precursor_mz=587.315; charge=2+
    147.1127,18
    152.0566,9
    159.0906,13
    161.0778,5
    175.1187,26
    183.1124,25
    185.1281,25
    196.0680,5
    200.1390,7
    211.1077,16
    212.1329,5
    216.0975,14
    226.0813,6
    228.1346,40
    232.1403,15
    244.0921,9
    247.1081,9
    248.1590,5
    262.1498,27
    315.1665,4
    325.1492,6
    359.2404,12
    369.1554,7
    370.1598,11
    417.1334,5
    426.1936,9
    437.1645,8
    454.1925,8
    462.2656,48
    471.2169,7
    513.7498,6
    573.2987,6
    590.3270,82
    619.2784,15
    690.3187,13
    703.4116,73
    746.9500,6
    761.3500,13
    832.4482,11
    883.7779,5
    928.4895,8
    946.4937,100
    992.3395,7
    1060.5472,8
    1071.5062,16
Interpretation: LNNEIQSISR 99%
Calculated mass: 1172.6149 Da | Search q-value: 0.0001 | Organism: Caenorhabditis elegans | Residues whose order the peaks leave open: S7-I8
Annotated peaks: 175.1187 -> y1, 200.1390 -> a2, 211.1077 -> b2-NH3, 216.0975 -> int. QS, 226.0813 -> int. NE-H2O, 228.1346 -> b2, 244.0921 -> int. NE, 262.1498 -> y2, 325.1492 -> b3-NH3, 454.1925 -> b4-NH3, 462.2656 -> y4, 471.2169 -> b4, 573.2987 -> y5-NH3, 590.3270 -> y5, 703.4116 -> y6, 832.4482 -> y7, 928.4895 -> y8-H2O, 946.4937 -> y8, 1060.5472 -> y9

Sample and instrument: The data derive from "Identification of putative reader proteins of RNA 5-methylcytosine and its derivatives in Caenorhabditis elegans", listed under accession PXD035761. The sample is from Caenorhabditis elegans. Sample conditions: material: whole worm lysate, RNA bait pulldown; time: gravid adult; medium: NGM plates with E. coli HB101. The enzyme used for digestion was trypsin. Note that the instrument was Q Exactive. Peaks come from MaxQuant's processed lists, in which most multiply charged fragments are given as 1+.